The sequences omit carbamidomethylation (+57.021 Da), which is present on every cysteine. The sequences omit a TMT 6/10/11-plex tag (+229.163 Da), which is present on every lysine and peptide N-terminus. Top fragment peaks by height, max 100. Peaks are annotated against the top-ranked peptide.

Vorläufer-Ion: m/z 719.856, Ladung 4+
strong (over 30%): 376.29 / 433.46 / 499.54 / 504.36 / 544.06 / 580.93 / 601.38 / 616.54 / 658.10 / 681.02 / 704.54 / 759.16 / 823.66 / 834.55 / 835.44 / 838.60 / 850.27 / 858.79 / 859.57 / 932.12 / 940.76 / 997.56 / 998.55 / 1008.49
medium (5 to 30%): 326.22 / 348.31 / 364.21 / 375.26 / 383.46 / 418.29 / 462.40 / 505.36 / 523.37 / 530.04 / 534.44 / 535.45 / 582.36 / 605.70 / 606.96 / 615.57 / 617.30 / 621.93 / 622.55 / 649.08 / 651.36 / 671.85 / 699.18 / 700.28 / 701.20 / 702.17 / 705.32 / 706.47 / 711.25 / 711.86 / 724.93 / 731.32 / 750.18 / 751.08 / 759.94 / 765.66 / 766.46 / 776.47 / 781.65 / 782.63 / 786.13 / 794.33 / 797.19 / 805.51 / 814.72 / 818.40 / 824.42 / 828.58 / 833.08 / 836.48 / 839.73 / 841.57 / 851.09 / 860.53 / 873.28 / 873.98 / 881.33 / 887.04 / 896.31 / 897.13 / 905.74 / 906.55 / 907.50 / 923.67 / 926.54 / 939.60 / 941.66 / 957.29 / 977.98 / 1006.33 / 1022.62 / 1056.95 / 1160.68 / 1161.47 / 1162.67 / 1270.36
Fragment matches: 376.29 = y1 | 504.36 = y2 | 651.36 = y3 | 765.66 = y4 | 923.67 = y6 | 544.06 = y7^2 | 601.38 = y8^2 | 658.10 = y9^2 | 759.16 = y11^2 | 823.66 = y12^2 | 858.79 = y13^2 | 940.76 = y14^2 | 834.55 = b5 | 997.56 = b6 | 1160.68 = b7 | 838.60 = b12^2 | 1006.33 = b15^2 | 906.55 = y6-NH3 | 505.36 = y2 isotope | 835.44 = b5 isotope
Putative peptide: ETFNLYYAESDLDYGTNFQK (prob. 99%)
Modified residues: only the fixed ones
Share of listed intensity explained: 34%
Protein match: Ephrin type-A receptor 2 (EPHA2, P29317)
Protein's organism: Homo sapiens
Observed mass: 2875.395 Da
Residues the ladder does not order: E1-L5, S10-D11

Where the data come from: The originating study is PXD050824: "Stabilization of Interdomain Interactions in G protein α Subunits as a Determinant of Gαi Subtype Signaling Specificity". Sampled organism(s): Homo sapiens. The peptides come from proteins digested with trypsin. Fragmentation: CID; instrument: Orbitrap Fusion. The fragment scans are low resolution (about ±0.5 m/z).